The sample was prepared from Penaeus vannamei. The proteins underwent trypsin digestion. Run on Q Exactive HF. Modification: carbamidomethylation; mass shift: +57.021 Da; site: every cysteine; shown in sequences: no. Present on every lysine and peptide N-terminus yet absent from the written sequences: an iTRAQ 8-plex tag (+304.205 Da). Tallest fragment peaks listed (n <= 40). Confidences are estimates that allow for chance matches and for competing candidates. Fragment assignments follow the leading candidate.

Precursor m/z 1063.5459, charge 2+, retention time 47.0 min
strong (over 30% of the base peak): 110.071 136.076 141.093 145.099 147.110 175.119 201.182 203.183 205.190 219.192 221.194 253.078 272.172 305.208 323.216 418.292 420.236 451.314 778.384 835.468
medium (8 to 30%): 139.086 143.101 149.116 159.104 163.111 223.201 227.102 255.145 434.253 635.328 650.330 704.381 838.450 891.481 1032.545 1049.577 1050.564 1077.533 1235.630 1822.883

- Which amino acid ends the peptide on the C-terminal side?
  Residue: arginine (R).

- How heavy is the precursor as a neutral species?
  2125.077 Da; that is (m/z − 1.00728) times 2.

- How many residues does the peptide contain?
  It contains 16 residues.

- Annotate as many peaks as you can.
  immonium Y = 136.076, y1 = 175.119, y2-NH3 = 255.145, y2 = 272.172, b1 = 420.236, b3 = 650.330, y6-H2O = 704.381, b4 = 778.384, y7 = 835.468, b5 = 891.481, y9-NH3 = 1032.545, y9 = 1049.577, b7 = 1077.533, y11 = 1235.630

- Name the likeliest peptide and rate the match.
  1. DTEQIADVDISTYVPR | 0.99

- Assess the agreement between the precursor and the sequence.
  The m/z calculates to 1063.5496, so the error is -3.4 ppm.